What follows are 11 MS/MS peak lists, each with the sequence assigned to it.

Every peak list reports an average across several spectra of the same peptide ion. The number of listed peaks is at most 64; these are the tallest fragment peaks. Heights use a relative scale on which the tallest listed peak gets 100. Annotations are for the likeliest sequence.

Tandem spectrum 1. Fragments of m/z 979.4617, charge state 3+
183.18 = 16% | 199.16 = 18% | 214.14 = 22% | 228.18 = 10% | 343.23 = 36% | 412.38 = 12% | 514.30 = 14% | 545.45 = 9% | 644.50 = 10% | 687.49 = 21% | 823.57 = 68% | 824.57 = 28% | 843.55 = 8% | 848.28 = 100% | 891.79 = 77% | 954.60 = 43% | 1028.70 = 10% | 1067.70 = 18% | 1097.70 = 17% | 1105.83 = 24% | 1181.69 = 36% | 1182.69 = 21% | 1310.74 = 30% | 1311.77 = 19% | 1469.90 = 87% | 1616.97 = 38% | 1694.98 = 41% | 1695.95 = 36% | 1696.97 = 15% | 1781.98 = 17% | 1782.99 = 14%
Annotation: 412.38 = y7++, 823.57 = y7, 824.57 = y7 M+1, 848.28 = y14++, 891.79 = y15++, 954.60 = y8, 1067.70 = y9, 1105.83 = y19++, 1181.69 = y10, 1182.69 = y10 M+1, 1310.74 = y11, 1311.77 = y11 M+1, 1694.98 = y14, 1695.95 = y14 M+1, 1781.98 = y15, 1782.99 = y15 M+1
Candidate: VFM[+15.9949]ADFEDALSPTWENLMHGQVNLR
Estimated confidence: very likely
Not ruled out: n/a
Modified residues: oxidation on M3
Elemental formula: C130H194N34O40S2
Order not fixed by the main ion series: V1-F6, E7-L10, P12-W14, H19-R25

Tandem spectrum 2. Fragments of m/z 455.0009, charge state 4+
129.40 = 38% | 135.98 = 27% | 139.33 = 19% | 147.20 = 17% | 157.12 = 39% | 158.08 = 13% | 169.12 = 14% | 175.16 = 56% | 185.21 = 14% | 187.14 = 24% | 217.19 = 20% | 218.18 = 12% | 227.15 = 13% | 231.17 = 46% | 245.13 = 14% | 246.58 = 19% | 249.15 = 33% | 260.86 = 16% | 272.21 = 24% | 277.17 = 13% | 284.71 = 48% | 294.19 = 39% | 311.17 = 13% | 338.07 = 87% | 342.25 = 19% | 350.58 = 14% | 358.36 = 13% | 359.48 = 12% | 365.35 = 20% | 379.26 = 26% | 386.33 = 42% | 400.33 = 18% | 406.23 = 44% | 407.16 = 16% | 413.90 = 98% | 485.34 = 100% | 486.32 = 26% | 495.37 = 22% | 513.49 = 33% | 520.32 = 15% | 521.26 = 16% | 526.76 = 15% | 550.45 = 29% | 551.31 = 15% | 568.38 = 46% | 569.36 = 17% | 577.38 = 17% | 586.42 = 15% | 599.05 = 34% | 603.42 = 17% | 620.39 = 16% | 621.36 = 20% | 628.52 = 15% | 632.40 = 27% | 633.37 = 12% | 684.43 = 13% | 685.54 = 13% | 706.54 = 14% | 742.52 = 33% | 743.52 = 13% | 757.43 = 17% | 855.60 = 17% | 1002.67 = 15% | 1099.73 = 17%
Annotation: 157.12 = y1-H2O, 175.16 = y1, 260.86 = b4++, 272.21 = y2, 277.17 = b2-NH3, 294.19 = b2, 311.17 = b5++, 400.33 = y3, 495.37 = y4-H2O, 513.49 = y4, 520.32 = b4, 550.45 = y9++, 586.42 = b10-H2O++, 599.05 = y10++, 603.42 = b5-H2O, 621.36 = b5, 628.52 = y5, 742.52 = y6, 743.52 = y6 M+1, 855.60 = y7, 1002.67 = y8, 1099.73 = y9
Candidate: RHPETPPFLNDIKPR
Estimated confidence: near certain
Not ruled out: n/a
Modified residues: none
Elemental formula: C82H129N25O22
Order not fixed by the main ion series: R1-H2, P3-E4

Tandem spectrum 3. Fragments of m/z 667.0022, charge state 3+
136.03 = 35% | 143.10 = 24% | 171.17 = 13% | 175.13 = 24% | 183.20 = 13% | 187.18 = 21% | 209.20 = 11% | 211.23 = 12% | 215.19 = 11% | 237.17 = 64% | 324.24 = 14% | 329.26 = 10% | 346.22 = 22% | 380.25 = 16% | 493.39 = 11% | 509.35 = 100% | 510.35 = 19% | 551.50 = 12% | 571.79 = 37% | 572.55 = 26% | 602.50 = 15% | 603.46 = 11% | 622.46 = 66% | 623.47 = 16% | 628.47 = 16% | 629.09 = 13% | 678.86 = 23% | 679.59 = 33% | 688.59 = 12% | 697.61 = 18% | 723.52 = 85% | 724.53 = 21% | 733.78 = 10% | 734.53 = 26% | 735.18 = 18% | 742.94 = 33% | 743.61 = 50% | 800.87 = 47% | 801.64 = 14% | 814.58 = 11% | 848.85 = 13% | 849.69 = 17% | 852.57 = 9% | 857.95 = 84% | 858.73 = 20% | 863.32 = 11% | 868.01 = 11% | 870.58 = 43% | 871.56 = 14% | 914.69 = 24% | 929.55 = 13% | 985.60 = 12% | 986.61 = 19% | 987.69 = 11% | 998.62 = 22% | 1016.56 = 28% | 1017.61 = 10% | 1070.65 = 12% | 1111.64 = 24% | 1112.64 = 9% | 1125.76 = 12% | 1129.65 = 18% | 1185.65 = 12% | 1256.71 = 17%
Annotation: 136.03 = imm. Y, 175.13 = y1, 215.19 = y2-NH3, 237.17 = a2, 329.26 = y3-NH3, 346.22 = y3, 380.25 = b3, 493.39 = b4, 509.35 = y4, 510.35 = y4 M+1, 622.46 = y5, 623.47 = y5 M+1, 629.09 = y11++, 688.59 = y12-H2O++, 697.61 = y12++, 723.52 = y6, 724.53 = y6 M+1, 743.61 = b6, 814.58 = b7, 852.57 = y7-H2O, 868.01 = y15++, 870.58 = y7, 871.56 = y7 M+1, 929.55 = b8, 1016.56 = b9, 1017.61 = b9 M+1, 1070.65 = y9, 1111.64 = b10-H2O, 1112.64 = b10-H2O M+1, 1129.65 = b10, 1185.65 = y10, 1256.71 = y11
Candidate: TYDLIHADSLFTLYNGR
Estimated confidence: near certain
Not ruled out: n/a
Modified residues: none
Elemental formula: C91H135N23O28
Order not fixed by the main ion series: T1-Y2, N15-G16

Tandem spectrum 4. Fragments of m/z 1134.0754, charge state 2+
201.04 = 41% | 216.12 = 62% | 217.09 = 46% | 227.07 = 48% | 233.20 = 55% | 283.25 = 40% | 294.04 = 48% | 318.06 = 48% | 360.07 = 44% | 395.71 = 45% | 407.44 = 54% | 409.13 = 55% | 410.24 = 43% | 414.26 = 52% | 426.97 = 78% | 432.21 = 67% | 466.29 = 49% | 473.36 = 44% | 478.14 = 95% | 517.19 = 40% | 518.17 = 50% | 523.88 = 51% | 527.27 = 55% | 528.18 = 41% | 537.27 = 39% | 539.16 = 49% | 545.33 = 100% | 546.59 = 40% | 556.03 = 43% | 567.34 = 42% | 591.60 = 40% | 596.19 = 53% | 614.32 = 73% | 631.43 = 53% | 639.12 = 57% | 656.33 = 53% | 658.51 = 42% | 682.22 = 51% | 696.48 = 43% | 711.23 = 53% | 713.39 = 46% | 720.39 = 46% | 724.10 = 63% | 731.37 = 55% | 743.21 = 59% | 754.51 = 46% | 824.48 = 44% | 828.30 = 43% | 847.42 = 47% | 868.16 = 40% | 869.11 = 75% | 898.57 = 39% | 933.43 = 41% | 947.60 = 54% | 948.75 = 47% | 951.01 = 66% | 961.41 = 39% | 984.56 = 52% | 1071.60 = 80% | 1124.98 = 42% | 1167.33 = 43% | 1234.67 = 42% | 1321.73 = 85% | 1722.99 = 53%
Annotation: 318.06 = b3, 432.21 = b4, 527.27 = b5-H2O, 545.33 = b5, 614.32 = b6-H2O, 711.23 = y14++, 720.39 = y6, 847.42 = b9, 1124.98 = parent-H2O++, 1234.67 = y12, 1321.73 = y13, 1722.99 = y18
Candidate: SETNISSGAVSVSSAAVELALM[+15.9949]K
Estimated confidence: near certain
Not ruled out: n/a
Modified residues: oxidation on M22
Elemental formula: C94H163N25O37S
Order not fixed by the main ion series: S1-T3, S6-A9, V12-V17, E18-K23

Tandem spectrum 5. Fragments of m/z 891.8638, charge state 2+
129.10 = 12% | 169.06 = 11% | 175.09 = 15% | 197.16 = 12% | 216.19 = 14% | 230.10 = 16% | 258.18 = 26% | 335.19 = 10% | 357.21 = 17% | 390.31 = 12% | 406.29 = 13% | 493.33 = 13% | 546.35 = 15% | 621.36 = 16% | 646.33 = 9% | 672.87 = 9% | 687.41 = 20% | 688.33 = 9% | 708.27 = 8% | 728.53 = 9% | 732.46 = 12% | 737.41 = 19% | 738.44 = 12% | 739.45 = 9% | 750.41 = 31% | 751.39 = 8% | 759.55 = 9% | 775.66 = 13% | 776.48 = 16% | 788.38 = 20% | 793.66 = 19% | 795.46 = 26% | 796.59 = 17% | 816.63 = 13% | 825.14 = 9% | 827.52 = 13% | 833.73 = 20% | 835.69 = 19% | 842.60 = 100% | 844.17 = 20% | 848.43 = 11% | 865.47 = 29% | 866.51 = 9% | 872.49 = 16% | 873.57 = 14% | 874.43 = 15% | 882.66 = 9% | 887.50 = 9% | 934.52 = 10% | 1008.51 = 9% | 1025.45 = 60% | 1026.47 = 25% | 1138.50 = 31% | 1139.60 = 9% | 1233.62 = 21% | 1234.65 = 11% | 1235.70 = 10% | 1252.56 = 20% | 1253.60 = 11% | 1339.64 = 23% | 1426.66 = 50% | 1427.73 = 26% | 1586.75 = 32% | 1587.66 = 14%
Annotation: 175.09 = y1, 197.16 = b2, 335.19 = y2, 357.21 = b3, 406.29 = y3, 493.33 = y4, 621.36 = y5, 732.46 = y6-H2O, 750.41 = y6, 751.39 = y6 M+1, 842.60 = y14++, 848.43 = y7-NH3, 865.47 = y7, 866.51 = y7 M+1, 1025.45 = y8, 1026.47 = y8 M+1, 1138.50 = y9, 1139.60 = y9 M+1, 1252.56 = y10, 1253.60 = y10 M+1, 1339.64 = y11, 1426.66 = y12, 1427.73 = y12 M+1, 1586.75 = y13, 1587.66 = y13 M+1
Candidate: VPC[+57.0215]SSNLC[+57.0215]DEQSAC[+57.0215]R
Estimated confidence: near certain
Not ruled out: n/a
Modified residues: carbamidomethylation on C3, carbamidomethylation on C8 and carbamidomethylation on C14
Elemental formula: C67H111N23O28S3
Order not fixed by the main ion series: none

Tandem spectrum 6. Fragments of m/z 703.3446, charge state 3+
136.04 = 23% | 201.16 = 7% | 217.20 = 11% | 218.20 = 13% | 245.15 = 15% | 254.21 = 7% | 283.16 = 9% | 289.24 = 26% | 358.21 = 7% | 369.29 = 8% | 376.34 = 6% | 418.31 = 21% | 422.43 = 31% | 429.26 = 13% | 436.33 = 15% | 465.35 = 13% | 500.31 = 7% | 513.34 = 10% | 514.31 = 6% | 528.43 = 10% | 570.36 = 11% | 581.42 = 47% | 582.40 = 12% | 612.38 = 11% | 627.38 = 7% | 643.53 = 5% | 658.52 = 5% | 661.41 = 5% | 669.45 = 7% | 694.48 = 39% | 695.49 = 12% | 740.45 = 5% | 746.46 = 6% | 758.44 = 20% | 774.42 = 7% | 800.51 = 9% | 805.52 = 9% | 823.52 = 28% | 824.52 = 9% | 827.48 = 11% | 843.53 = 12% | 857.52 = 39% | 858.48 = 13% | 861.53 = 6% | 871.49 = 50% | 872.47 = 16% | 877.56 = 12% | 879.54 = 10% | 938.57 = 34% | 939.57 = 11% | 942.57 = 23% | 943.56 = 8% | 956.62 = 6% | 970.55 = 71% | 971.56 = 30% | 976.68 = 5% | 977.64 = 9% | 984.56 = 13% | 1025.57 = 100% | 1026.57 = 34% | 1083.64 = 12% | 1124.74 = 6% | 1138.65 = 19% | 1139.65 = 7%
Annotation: 136.04 = imm. Y, 218.20 = y2, 289.24 = y3, 418.31 = y4, 429.26 = b8++, 513.34 = y9++, 581.42 = y5, 582.40 = y5 M+1, 612.38 = b5, 643.53 = b12++, 669.45 = b6, 694.48 = y6, 695.49 = y6 M+1, 800.51 = b7, 805.52 = y7-H2O, 823.52 = y7, 824.52 = y7 M+1, 857.52 = b8, 858.48 = b8 M+1, 938.57 = y8, 939.57 = y8 M+1, 956.62 = y17++, 970.55 = b9, 971.56 = b9 M+1, 1025.57 = y9, 1026.57 = y9 M+1, 1083.64 = b10, 1138.65 = y10, 1139.65 = y10 M+1
Candidate: VPFMHGMGLISDELYEAAK
Estimated confidence: near certain
Not ruled out: n/a
Modified residues: none
Elemental formula: C95H146N22O28S2
Order not fixed by the main ion series: V1-P2, F3-H5, A18-K19

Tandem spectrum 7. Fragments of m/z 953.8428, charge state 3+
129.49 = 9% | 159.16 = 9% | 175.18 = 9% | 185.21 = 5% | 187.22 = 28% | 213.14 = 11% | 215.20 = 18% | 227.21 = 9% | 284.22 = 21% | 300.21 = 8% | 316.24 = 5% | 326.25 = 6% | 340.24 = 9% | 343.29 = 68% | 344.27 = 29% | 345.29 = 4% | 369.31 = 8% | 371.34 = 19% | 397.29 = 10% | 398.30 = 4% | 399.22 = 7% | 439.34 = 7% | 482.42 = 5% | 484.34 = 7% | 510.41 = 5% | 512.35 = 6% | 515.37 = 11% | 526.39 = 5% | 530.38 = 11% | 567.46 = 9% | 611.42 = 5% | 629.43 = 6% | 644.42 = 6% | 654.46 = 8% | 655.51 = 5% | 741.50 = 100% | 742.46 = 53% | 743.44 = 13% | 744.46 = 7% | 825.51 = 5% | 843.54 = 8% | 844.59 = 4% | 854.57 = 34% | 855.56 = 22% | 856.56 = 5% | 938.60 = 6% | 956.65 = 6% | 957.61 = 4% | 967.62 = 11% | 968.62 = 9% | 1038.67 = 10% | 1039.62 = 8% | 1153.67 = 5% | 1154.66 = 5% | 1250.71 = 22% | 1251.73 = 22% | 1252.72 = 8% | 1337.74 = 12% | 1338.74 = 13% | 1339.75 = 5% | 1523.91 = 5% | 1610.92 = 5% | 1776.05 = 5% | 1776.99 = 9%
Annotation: 159.16 = imm. W, 175.18 = y1, 187.22 = a2, 215.20 = b2, 316.24 = a3, 343.29 = y3, 371.34 = y7++, 484.34 = y9++, 512.35 = b4-H2O, 515.37 = y5, 530.38 = b4, 611.42 = b5-H2O, 629.43 = b5, 644.42 = y6, 741.50 = y7, 742.46 = y7 M+1, 825.51 = b7-H2O, 843.54 = b7, 844.59 = b7 M+1, 854.57 = y8, 855.56 = y8 M+1, 956.65 = b8, 957.61 = b8 M+1, 967.62 = y9, 1038.67 = y10, 1153.67 = y11, 1250.71 = y12, 1337.74 = y13, 1338.74 = y13 M+1, 1776.05 = y17
Candidate: TLEWVDVLKPELVSPDAILPEGDPAR
Estimated confidence: near certain
Not ruled out: n/a
Modified residues: none
Elemental formula: C130H207N31O41
Order not fixed by the main ion series: T1-L2, E3-W4, D6-V7, P10-V13, G22-D23, P24-A25

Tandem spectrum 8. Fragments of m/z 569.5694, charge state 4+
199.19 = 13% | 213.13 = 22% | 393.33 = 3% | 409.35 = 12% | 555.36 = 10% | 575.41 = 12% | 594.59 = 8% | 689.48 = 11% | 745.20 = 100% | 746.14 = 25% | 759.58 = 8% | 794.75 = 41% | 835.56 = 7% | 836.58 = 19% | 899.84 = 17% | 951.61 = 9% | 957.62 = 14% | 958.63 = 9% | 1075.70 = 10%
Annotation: 555.36 = y4, 575.41 = b6, 689.48 = b14-H2O++, 745.20 = y13++, 759.58 = a8, 794.75 = y14++, 899.84 = y16++, 957.62 = b10, 958.63 = b10 M+1, 1075.70 = y9-NH3
Candidate: VGSAYPLVVALLPDVPESHRR
Estimated confidence: very likely
Not ruled out: n/a
Modified residues: none
Elemental formula: C103H167N29O29
Order not fixed by the main ion series: V1-Y5, V9-A10, L11-E17, S18-R21

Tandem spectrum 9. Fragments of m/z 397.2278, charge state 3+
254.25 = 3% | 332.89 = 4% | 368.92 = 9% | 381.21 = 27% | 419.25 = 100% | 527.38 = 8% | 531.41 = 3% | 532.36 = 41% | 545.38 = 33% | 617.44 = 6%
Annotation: 419.25 = b3, 527.38 = y5-H2O, 532.36 = b4, 545.38 = y5, 617.44 = a5
Candidate: RFDIIEGIAR
Estimated confidence: very likely
Not ruled out: n/a
Modified residues: none
Elemental formula: C53H88N16O15
Order not fixed by the main ion series: R1-D3, E6-R10

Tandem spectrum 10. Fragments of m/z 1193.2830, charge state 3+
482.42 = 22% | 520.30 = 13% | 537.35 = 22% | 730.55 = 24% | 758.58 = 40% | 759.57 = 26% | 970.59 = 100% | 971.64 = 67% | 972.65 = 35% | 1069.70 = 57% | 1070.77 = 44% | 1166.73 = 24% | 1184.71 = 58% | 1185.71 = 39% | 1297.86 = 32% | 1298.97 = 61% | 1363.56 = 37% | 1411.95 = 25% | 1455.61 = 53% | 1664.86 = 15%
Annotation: 520.30 = b5-H2O, 758.58 = y6, 970.59 = y8, 971.64 = y8 M+1, 1069.70 = y9, 1166.73 = y10-H2O, 1184.71 = y10, 1185.71 = y10 M+1, 1297.86 = y11, 1298.97 = y22++, 1363.56 = y23++, 1455.61 = y25++, 1664.86 = y29++
Candidate: SYSQ[+0.9840]AMALETLEIRPDTFILLDVPDELLVER
Estimated confidence: very likely
Not ruled out: n/a
Modified residues: deamidation on Q4
Elemental formula: C160H257N37O53S
Order not fixed by the main ion series: S1-Y2, S3-M6, A7-L8, T10-L20, P24-D25, E26-R31

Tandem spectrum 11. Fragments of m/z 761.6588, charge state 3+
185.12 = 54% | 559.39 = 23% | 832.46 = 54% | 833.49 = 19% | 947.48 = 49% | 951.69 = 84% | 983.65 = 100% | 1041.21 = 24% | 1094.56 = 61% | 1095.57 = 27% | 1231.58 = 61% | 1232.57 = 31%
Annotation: 185.12 = b2-H2O, 559.39 = y5, 832.46 = y8, 833.49 = y8 M+1, 947.48 = y9, 983.65 = y17++, 1041.21 = y18++, 1094.56 = y10, 1095.57 = y10 M+1, 1231.58 = y11, 1232.57 = y11 M+1
Candidate: TTDPDEFM[+15.9949]VHFDSGEAQNAR
Estimated confidence: very likely
Not ruled out: n/a
Modified residues: oxidation on M8
Elemental formula: C95H139N27O37S
Order not fixed by the main ion series: P4-V9, S13-E15, A16-R20

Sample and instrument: The sample is from Zea mays. Fragmentation: HCD. Fragment tolerance: 0.5 m/z.